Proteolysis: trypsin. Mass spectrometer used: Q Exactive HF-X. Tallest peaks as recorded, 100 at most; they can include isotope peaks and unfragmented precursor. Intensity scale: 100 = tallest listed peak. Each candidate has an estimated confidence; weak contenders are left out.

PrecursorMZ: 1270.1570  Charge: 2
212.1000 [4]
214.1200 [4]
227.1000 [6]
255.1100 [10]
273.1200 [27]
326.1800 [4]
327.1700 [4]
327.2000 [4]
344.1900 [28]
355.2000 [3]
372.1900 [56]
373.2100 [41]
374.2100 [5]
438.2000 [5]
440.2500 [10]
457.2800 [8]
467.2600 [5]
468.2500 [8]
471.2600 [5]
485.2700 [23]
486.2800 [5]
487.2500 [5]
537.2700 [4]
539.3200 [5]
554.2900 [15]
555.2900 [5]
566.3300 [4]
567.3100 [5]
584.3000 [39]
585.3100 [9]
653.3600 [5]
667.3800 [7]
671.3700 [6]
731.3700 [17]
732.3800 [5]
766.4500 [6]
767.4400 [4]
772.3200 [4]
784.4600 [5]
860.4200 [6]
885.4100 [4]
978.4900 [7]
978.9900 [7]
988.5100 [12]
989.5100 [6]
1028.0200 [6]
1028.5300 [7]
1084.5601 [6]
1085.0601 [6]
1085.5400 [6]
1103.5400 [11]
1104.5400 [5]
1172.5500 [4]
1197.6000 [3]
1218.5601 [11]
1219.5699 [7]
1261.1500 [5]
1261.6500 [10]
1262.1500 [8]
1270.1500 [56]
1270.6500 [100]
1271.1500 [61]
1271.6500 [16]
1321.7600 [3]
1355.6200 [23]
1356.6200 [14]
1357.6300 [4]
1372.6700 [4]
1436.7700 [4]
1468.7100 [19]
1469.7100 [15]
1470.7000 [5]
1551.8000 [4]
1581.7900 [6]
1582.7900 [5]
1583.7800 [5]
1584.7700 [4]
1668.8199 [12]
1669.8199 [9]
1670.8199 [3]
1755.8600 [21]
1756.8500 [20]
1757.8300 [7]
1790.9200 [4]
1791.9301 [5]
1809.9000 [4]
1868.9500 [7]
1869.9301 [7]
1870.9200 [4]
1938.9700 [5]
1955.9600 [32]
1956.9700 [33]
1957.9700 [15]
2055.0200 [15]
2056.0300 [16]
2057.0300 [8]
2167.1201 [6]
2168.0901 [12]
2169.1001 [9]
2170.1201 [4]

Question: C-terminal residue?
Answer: K, that is, lysine.

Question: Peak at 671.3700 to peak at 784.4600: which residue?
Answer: The gap amounts to 113.0900; the matching residue is leucine or isoleucine (L/I) at residue mass 113.0841.

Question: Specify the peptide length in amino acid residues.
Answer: Length: 23 residues.

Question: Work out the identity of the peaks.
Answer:
373.2100 → y_3 +PEK
487.2500 → y_4 +N
584.3000 → y_5 +P
731.3700 → y_6 +F
860.4200 → y_7 +E
988.5100 → y_8 +K
1103.5400 → y_9 +D
1218.5601 → y_10 +D
1355.6200 → y_11 +H
1468.7100 → y_12 +L
1581.7900 → y_13 +I
1668.8199 → y_14 +S
1755.8600 → y_15 +S
1868.9500 → y_16 +L
1955.9600 → y_17 +S
2055.0200 → y_18 +V
1028.0200 → y_18(2+)
2168.0901 → y_19 +I
1084.5601 → y_19(2+)
273.1200 → b_3 +GTN
372.1900 → b_4 +V
485.2700 → b_5 +I
671.3700 → b_7 +VS
784.4600 → b_8 +L
1321.7600 → b_13
1436.7700 → b_14 +D
1551.8000 → b_15 +D
978.4900 → b_18(2+) +KEF
2167.1201 → b_20 +PN
355.2000 → y_3-H2O
1085.5400 → y_9-H2O
255.1100 → b_3-H2O
467.2600 → b_5-H2O
468.2500 → b_5-NH3
566.3300 → b_6-H2O
567.3100 → b_6-NH3
653.3600 → b_7-H2O
766.4500 → b_8-H2O
767.4400 → b_8-NH3
1790.9200 → b_17-H2O
1791.9301 → b_17-NH3
1938.9700 → b_18-NH3
344.1900 → a_4
1261.1500 → p-H2O(2+)
1261.6500 → p-NH3(2+)
1270.1500 → p(2+)
214.1200 → int(NV)
227.1000 → int(PE)
327.2000 → int(NVI)
438.2000 → int(PNPE)
374.2100 → y_3 M+1
732.3800 → y_6 M+1
978.9900 → b_18(2+) M+1
989.5100 → y_8 M+1
1028.5300 → y_18(2+) M+1
1085.0601 → y_19(2+) M+1
1104.5400 → y_9 M+1
1219.5699 → y_10 M+1
1262.1500 → p-NH3(2+) M+1
1270.6500 → p(2+) M+1
1271.1500 → p(2+) M+2
1271.6500 → p(2+) M+3
1356.6200 → y_11 M+1
1357.6300 → y_11 M+2
1469.7100 → y_12 M+1
1582.7900 → y_13 M+1
1583.7800 → y_13 M+2
1584.7700 → y_13 M+3
1669.8199 → y_14 M+1
1670.8199 → y_14 M+2
1756.8500 → y_15 M+1
1956.9700 → y_17 M+1
1957.9700 → y_17 M+2
2056.0300 → y_18 M+1
2057.0300 → y_18 M+2
2169.1001 → y_19 M+1
2170.1201 → y_19 M+2

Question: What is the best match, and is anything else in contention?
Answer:
1. GTNVIVSLSSILHDDKEFPNPEK [0.99]

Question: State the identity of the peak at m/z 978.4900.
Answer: The ion at m/z 978.4900 is b_18(2+), corresponding to the first 18 residues (GTNVIVSLSSILHDDKEF), charge 2+.